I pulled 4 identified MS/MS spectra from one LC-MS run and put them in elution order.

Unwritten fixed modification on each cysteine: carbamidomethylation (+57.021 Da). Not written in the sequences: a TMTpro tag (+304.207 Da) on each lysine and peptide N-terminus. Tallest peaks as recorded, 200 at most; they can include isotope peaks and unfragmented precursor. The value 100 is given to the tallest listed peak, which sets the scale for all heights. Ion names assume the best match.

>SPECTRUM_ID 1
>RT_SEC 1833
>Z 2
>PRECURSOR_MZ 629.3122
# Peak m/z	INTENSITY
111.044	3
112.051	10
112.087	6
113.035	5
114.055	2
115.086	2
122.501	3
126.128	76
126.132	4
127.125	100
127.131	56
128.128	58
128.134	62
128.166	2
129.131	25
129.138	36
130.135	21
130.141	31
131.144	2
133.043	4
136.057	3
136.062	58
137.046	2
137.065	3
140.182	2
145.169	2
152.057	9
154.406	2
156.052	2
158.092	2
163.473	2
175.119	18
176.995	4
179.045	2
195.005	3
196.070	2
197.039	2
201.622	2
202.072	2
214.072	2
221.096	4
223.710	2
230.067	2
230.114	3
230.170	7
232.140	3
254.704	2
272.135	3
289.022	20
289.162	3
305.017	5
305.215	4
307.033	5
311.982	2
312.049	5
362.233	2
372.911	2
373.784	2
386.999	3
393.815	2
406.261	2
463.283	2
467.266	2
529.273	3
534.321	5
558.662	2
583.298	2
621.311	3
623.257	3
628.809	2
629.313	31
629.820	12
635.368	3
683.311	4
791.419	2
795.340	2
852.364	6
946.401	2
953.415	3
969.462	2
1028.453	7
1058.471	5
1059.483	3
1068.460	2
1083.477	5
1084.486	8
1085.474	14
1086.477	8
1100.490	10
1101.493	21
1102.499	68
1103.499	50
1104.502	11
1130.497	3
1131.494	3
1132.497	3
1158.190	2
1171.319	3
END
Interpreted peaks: 175.119 [y1+ +R]; 289.162 [y2+ +N]; 623.257 [y5+ +SSC]; 795.340 [y7+ +AT]; 852.364 [y8+ +G]; 406.261 [b1+ +T]; 463.283 [b2+ +G]; 534.321 [b3+ +A]; 635.368 [b4+ +T]; 969.462 [b7+ +SSC]; 158.092 [y1-NH3+]; 272.135 [y2-NH3+]; 791.419 [b6-H2O+]; 629.313 [prec++]; 112.087 [imm(R-NH3)]; 133.043 [imm(C(cam))]; 305.215 [whole tag]; 126.128 [tag reporter]; 126.132 [tag reporter]; 127.125 [tag reporter]; 127.131 [tag reporter]; 128.128 [tag reporter]; 128.134 [tag reporter]; 129.131 [tag reporter]; 129.138 [tag reporter]; 130.135 [tag reporter]; 130.141 [tag reporter]; 131.144 [tag reporter]; 629.820 [prec++ 13C]
Peptide call: TGATSSCNR - 0.90
PTMs: only the fixed ones
Mass error: -0.4 ppm
Share of listed intensity explained: 57%
Backbone bonds with an ion: 6 of 8
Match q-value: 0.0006
Taxon: Homo sapiens

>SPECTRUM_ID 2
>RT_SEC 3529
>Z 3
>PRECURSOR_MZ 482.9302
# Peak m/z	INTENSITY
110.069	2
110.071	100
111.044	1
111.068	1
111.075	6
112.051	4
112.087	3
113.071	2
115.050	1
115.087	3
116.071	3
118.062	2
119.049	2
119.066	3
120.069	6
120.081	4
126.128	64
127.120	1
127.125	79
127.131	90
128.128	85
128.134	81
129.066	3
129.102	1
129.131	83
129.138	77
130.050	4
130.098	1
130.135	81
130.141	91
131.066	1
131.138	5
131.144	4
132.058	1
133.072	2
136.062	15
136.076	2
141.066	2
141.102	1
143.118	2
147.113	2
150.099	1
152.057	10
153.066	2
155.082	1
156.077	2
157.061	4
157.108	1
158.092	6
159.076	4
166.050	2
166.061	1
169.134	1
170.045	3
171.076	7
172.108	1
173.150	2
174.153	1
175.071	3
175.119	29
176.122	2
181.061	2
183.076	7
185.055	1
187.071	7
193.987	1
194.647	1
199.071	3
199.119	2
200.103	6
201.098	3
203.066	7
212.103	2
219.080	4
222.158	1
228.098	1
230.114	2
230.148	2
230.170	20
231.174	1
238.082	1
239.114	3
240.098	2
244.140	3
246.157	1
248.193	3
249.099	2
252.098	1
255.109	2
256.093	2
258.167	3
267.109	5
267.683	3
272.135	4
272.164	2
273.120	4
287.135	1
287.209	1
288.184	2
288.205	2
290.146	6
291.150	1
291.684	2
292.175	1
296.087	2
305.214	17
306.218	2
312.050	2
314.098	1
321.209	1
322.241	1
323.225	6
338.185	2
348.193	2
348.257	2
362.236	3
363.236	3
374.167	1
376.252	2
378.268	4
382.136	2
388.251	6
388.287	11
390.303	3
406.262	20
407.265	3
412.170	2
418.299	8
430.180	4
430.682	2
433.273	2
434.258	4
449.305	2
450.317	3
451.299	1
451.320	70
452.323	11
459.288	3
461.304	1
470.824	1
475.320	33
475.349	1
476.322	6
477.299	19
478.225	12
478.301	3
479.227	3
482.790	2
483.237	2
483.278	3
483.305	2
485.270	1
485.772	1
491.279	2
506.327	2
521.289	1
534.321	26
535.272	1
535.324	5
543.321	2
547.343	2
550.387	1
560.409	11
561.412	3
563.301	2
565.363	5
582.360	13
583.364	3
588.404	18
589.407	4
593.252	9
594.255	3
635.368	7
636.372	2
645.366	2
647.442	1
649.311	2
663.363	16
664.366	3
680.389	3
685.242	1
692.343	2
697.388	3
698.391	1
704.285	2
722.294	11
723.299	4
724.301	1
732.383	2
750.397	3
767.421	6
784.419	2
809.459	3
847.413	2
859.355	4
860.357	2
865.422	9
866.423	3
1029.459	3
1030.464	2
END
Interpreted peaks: 451.320 [y1+ +K]; 582.360 [y2+ +M]; 291.684 [y2++]; 697.388 [y3+ +D]; 784.419 [y4+ +S]; 406.262 [b1+ +T]; 477.299 [b2+ +A]; 534.321 [b3+ +G]; 663.363 [b4+ +E]; 750.397 [b5+ +S]; 865.422 [b6+ +D]; 459.288 [b2-H2O+]; 732.383 [b5-H2O+]; 847.413 [b6-H2O+]; 378.268 [a1+]; 449.305 [a2+]; 506.327 [a3+]; 635.368 [a4+]; 305.214 [whole tag]; 126.128 [tag reporter]; 127.120 [tag reporter]; 127.125 [tag reporter]; 127.131 [tag reporter]; 128.128 [tag reporter]; 128.134 [tag reporter]; 129.131 [tag reporter]; 129.138 [tag reporter]; 130.135 [tag reporter]; 130.141 [tag reporter]; 131.138 [tag reporter]; 131.144 [tag reporter]; 306.218 [whole tag 13C]; 407.265 [b1+ 13C]; 452.323 [y1+ 13C]; 478.301 [b2+ 13C]; 535.324 [b3+ 13C]; 583.364 [y2+ 13C]; 636.372 [a4+ 13C]; 664.366 [b4+ 13C]; 698.391 [y3+ 13C]; 866.423 [b6+ 13C]
Peptide call: TAGESDMK - 0.99
PTMs: only the fixed ones
Mass error: +0.4 ppm
Share of listed intensity explained: 60%
Backbone bonds with an ion: 7 of 7
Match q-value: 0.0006
Taxon: Homo sapiens

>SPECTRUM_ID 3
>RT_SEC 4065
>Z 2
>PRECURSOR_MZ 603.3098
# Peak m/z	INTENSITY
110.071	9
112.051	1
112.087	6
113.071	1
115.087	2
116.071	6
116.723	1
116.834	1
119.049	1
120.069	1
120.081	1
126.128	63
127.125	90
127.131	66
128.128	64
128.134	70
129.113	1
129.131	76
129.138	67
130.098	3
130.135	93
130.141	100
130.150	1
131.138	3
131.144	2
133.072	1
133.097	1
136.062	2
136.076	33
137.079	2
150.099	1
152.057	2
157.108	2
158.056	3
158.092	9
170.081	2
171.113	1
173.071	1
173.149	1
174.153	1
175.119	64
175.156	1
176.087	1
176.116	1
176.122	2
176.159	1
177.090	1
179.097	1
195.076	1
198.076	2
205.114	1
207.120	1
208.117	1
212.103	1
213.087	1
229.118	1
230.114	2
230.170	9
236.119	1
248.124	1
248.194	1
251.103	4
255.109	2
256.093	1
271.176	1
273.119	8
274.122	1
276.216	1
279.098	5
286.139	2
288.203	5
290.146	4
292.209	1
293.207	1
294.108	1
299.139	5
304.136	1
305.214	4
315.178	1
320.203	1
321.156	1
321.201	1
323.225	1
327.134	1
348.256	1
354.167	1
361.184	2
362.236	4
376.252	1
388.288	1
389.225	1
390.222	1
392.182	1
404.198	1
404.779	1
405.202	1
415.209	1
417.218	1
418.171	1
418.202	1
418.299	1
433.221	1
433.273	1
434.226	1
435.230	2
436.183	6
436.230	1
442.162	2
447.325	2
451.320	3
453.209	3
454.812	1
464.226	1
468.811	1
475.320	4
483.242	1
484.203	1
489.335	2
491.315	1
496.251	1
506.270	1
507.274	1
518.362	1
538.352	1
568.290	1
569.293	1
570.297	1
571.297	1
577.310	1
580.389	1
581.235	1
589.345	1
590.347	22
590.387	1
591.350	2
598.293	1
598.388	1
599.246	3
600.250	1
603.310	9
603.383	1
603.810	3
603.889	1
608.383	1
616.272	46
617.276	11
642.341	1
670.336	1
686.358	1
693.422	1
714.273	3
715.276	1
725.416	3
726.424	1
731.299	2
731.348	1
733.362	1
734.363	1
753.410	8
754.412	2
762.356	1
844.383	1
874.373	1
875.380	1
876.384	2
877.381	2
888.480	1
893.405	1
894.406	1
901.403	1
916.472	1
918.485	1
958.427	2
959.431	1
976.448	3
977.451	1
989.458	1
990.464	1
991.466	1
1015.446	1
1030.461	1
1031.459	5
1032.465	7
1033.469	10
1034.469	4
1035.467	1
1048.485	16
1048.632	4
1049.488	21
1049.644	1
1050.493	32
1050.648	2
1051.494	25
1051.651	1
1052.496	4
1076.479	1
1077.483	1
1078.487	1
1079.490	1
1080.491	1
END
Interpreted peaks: 175.119 [y1+ +R]; 290.146 [y2+ +D]; 453.209 [y3+ +Y]; 616.272 [y4+ +Y]; 731.299 [y5+ +D]; 844.383 [y6+ +I]; 362.236 [b1+ +G]; 475.320 [b2+ +I]; 590.347 [b3+ +D]; 753.410 [b4+ +Y]; 916.472 [b5+ +Y]; 157.108 [y1-H2O+]; 158.092 [y1-NH3+]; 273.119 [y2-NH3+]; 436.183 [y3-NH3+]; 599.246 [y4-NH3+]; 714.273 [y5-NH3+]; 447.325 [a2+]; 725.416 [a4+]; 888.480 [a5+]; 603.310 [prec++]; 229.118 [int(ID)]; 251.103 [int(DY-CO)]; 279.098 [int(DY)]; 299.139 [int(YY-CO)]; 327.134 [int(YY)]; 392.182 [int(IDY)]; 442.162 [int(DYY)]; 112.087 [imm(R-NH3)]; 129.113 [imm(R)]; 136.076 [imm(Y)]; 305.214 [whole tag]; 126.128 [tag reporter]; 127.125 [tag reporter]; 127.131 [tag reporter]; 128.128 [tag reporter]; 128.134 [tag reporter]; 129.131 [tag reporter]; 129.138 [tag reporter]; 130.135 [tag reporter]; 130.141 [tag reporter]; 131.138 [tag reporter]; 131.144 [tag reporter]; 137.079 [imm(Y) 13C]; 274.122 [y2-NH3+ 13C]; 591.350 [b3+ 13C]; 600.250 [y4-NH3+ 13C]; 603.810 [prec++ 13C]; 617.276 [y4+ 13C]; 715.276 [y5-NH3+ 13C]; 726.424 [a4+ 13C]; 754.412 [b4+ 13C]
Peptide call: GIDYYDR - 0.99
PTMs: only the fixed ones
Mass error: +0.1 ppm
Share of listed intensity explained: 77%
Backbone bonds with an ion: 6 of 6
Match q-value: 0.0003
Taxon: Homo sapiens

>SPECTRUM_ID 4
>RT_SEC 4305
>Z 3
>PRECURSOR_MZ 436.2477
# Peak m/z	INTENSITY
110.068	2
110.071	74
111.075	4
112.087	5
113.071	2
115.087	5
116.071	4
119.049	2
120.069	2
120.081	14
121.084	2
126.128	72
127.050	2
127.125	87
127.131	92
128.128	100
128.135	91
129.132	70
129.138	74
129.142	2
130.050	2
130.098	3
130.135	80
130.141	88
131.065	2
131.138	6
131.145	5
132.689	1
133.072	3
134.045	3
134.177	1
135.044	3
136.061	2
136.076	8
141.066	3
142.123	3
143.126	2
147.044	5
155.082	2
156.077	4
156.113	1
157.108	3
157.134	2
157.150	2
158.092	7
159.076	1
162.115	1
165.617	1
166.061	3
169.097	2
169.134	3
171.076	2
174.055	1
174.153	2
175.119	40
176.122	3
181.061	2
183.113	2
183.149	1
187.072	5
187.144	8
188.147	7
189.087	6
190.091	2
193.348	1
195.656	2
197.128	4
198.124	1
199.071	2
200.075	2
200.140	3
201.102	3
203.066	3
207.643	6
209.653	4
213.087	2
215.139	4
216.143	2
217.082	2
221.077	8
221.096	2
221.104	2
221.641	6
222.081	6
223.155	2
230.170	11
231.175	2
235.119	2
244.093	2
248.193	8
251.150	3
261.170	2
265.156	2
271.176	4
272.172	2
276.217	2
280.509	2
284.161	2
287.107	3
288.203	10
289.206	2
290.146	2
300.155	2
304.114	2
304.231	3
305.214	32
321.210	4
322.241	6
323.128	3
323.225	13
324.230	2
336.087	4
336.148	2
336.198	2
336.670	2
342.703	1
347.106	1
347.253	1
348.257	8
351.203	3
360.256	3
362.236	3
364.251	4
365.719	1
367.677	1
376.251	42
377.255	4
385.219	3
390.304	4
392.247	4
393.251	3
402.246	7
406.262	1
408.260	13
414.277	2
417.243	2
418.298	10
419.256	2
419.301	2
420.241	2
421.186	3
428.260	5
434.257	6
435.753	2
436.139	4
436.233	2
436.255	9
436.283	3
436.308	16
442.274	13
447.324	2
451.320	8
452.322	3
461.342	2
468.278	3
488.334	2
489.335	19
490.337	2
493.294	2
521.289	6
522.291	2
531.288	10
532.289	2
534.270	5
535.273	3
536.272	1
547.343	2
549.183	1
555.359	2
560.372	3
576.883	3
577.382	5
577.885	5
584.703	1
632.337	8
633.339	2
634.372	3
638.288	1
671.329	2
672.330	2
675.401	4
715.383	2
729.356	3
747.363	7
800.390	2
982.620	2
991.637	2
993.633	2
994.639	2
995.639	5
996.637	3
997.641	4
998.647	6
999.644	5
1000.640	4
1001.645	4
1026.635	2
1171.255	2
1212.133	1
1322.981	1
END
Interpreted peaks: 175.119 [y1+ +R]; 288.203 [y2+ +L]; 402.246 [y3+ +N]; 531.288 [y4+ +E]; 632.337 [y5+ +T]; 747.363 [y6+ +D]; 376.251 [b1+ +A]; 489.335 [b2+ +L]; 560.372 [b3+ +A]; 675.401 [b4+ +D]; 157.108 [y1-H2O+]; 158.092 [y1-NH3+]; 271.176 [y2-NH3+]; 385.219 [y3-NH3+]; 729.356 [y6-H2O+]; 800.390 [y7-H2O+]; 348.257 [a1+]; 461.342 [a2+]; 300.155 [int(LAD)]; 112.087 [imm(R-NH3)]; 305.214 [whole tag]; 126.128 [tag reporter]; 127.125 [tag reporter]; 127.131 [tag reporter]; 128.128 [tag reporter]; 128.135 [tag reporter]; 129.132 [tag reporter]; 129.138 [tag reporter]; 129.142 [tag reporter]; 130.135 [tag reporter]; 130.141 [tag reporter]; 131.138 [tag reporter]; 131.145 [tag reporter]; 176.122 [y1+ 13C]; 289.206 [y2+ 13C]; 377.255 [b1+ 13C]; 490.337 [b2+ 13C]; 532.289 [y4+ 13C]; 633.339 [y5+ 13C]
Peptide call: ALADTENLR - 0.99
PTMs: only the fixed ones
Mass error: -0.0 ppm
Share of listed intensity explained: 62%
Backbone bonds with an ion: 8 of 8
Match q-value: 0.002
Taxon: Homo sapiens
Apparently also in the isolation window: SELHLMDR [z=3] - 290.146 [y2+]; 421.186 [y3+]; 521.289 [b2+]; 534.270 [y4+]; 634.372 [b3+]; 671.329 [y5+]

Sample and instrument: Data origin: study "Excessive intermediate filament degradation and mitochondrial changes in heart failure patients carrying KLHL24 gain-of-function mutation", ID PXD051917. The sample analysed here came from Homo sapiens. The digesting enzyme was trypsin. Fragmentation by HCD; spectra measured on Orbitrap Exploris 480.